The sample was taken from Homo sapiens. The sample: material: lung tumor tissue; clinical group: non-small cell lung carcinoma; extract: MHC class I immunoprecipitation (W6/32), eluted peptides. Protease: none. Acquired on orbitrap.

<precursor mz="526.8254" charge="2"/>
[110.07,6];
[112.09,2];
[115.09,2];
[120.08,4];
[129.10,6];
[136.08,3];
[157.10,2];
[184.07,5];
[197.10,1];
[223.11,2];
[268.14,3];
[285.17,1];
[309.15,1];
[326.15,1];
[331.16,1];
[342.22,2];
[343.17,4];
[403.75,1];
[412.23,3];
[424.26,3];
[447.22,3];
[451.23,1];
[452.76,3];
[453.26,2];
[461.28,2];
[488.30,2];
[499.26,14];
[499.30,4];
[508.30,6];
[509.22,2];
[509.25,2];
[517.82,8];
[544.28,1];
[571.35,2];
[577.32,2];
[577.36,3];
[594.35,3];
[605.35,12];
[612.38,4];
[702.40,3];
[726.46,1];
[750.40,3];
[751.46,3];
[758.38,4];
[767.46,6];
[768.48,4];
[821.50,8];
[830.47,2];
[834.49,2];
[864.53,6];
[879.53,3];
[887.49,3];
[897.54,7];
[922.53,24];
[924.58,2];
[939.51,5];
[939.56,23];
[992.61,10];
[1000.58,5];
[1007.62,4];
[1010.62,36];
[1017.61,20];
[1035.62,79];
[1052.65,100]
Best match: QRRLGPRGL (90%)
Share of listed intensity explained: 30%
Bond coverage: 6 of 8
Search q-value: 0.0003
Protein's organism: Homo sapiens
Observed mass: 1051.636 Da
Residues the ladder does not order: G5-R7
Peak assignments: {"499.30": "y5", "612.38": "y6", "768.48": "y7", "924.58": "y8", "285.17": "b2", "864.53": "b7", "461.28": "b8^2+", "751.46": "y7-NH3", "268.14": "b2-NH3", "594.35": "b5-NH3", "424.26": "b7-NH3^2+", "452.76": "b8-NH3^2+", "517.82": "precursor-H2O^2+", "1052.65": "precursor", "112.09": "immonium R-NH3"}